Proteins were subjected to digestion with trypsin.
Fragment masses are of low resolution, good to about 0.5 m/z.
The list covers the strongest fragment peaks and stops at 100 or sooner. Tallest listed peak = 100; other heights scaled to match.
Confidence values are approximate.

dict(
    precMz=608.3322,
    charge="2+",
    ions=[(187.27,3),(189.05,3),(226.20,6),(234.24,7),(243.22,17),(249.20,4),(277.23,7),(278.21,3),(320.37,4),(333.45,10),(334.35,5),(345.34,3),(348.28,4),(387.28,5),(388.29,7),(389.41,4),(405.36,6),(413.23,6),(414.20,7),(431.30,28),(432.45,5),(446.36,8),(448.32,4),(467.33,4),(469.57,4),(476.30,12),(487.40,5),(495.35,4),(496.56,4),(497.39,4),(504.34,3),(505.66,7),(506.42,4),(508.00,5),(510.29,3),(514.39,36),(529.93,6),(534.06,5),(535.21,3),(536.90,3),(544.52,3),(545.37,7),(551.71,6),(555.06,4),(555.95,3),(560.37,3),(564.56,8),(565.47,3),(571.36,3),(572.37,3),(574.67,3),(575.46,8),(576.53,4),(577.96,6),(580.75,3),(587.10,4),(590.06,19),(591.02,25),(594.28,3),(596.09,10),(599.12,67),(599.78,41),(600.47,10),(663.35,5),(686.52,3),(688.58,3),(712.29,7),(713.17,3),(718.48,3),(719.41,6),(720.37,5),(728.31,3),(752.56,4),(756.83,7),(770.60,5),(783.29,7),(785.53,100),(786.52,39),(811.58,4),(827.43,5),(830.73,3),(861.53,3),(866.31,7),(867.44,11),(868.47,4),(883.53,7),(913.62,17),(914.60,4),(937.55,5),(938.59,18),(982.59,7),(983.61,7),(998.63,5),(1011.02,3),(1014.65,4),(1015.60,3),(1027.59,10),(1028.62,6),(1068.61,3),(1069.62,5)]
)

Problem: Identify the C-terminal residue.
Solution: Lysine, symbol K.

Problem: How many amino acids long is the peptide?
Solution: Number of residues: 11.

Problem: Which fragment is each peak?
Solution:
234.24	y2 +SK
333.45	y3 +V
446.36	y4 +I
575.46	y5 +E
688.58	y6 +L
785.53	y7 +P
913.62	y8 +Q
1027.59	y9 +N
514.39	y9++
431.30	b4
883.53	b8
982.59	b9 +V
1069.62	b10 +S
413.23	b4-H2O
414.20	b4-NH3
510.29	b5-H2O
599.12	parent-H2O++
432.45	b4 M+1
786.52	y7 M+1
914.60	y8 M+1
1028.62	y9 M+1

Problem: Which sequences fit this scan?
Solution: STNQPLEIVSK
Confidence: 0.99

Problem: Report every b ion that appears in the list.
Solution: b4, b8, b9 and b10.

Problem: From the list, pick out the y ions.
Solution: y2, y3, y4, y5, y6, y7, y8 and y9.

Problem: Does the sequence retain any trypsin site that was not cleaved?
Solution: None.